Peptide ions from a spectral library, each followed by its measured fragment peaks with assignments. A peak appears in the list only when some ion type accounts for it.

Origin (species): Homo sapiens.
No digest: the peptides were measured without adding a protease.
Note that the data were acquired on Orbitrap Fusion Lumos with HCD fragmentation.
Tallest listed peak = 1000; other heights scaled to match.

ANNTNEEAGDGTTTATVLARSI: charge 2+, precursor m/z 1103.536
    186.0872: 99 (b2)
    216.0976: 79 (NT internal)
    300.1316: 47 (b3)
    330.1400: 37 (NNT internal)
    375.2347: 137 (y3)
    383.1669: 37 (b4-18)
    384.1499: 52 (b4-17)
    401.1767: 68 (b4)
    446.2720: 248 (y4)
    498.1949: 45 (b5-17)
    559.3563: 383 (y5)
    627.2352: 76 (b6-17)
    644.2644: 74 (b6)
    658.4254: 144 (y6)
    756.2817: 92 (b7-17)
    759.4728: 240 (y7)
    827.3169: 59 (b8-17)
    830.5095: 208 (y8)
    931.5581: 203 (y9)
    1032.6072: 214 (y10)
    1133.6525: 114 (y11)
    1190.6738: 523 (y12)
    1305.7006: 217 (y13)
    1344.7072: 69 (y14-18)
    1362.7219: 1000 (y14)
    1415.7406: 49 (y15-18)
    1433.7598: 680 (y15)
    1544.7922: 68 (y16-18)
    1562.8003: 363 (y16)
    1673.8341: 44 (y17-18)
    1691.8413: 126 (y17)
    1805.8818: 106 (y18)
Match probability: 99%

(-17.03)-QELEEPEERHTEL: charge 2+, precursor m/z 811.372
    231.0975: 60 (TE internal)
    241.0820: 47 (b2)
    243.1339: 213 (y2-18)
    259.0924: 95 (EE internal)
    326.1707: 85 (a3)
    354.1657: 290 (b3)
    372.1774: 47 (ELE internal)
    483.2079: 120 (b4)
    496.7436: 52 (y8-18^2)
    505.7488: 237 (y8^2)
    561.2654: 91 (y9-18^2)
    655.3547: 86 (y5)
    672.2939: 55 (b11-18^2)
    681.2996: 65 (b11^2)
    691.3301: 57 (y11^2)
    736.8182: 51 (b12-18^2)
    745.8226: 144 (b12^2)
    784.3939: 123 (y6)
    802.3674: 127 (precursor-18^2)
    913.4370: 79 (y7)
    992.4783: 63 (y8-18)
    1010.4903: 1000 (y8)
    1121.5184: 57 (y9-18)
    1123.4856: 71 (b9)
    1139.5326: 184 (y9)
    1260.5483: 64 (b10)
    1268.5771: 93 (y10)
Match probability: 99%

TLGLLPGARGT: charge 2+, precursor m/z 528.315
    143.1179: 32 (LG-28 internal)
    171.1127: 25 (LG internal)
    187.1441: 401 (a2)
    197.1284: 24 (b2-18)
    215.1390: 160 (b2)
    272.1603: 215 (b3)
    279.6530: 36 (y6^2)
    284.1965: 42 (LGL internal)
    357.2495: 127 (a4)
    367.2336: 72 (b4-18)
    385.2443: 123 (b4)
    461.2468: 24 (y5)
    470.3334: 56 (a5)
    480.3176: 53 (b5-18)
    498.3299: 43 (b5)
    558.2996: 1000 (y6)
    671.3845: 310 (y7)
    784.4683: 54 (y8)
    841.4891: 613 (y9)
Match probability: 99%

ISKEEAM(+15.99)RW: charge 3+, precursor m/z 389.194
    159.0918: 92 (immonium W)
    173.1286: 97 (a2)
    327.1667: 83 (SKE-18 internal)
    345.1767: 155 (SKE internal)
    361.1983: 62 (y2)
    444.2354: 70 (y3-64)
    451.2299: 108 (y7-64^2)
    483.2296: 133 (y7^2)
    494.7460: 259 (y8-64^2)
    508.2338: 71 (y3)
    515.2726: 185 (y4-64)
    517.7399: 59 (y8-18^2)
    526.7454: 383 (y8^2)
    579.2709: 183 (y4)
    644.3155: 345 (y5-64)
    708.3138: 314 (y5)
    773.3583: 1000 (y6-64)
    819.3457: 121 (y6-18)
    837.3563: 786 (y6)
Match probability: 99%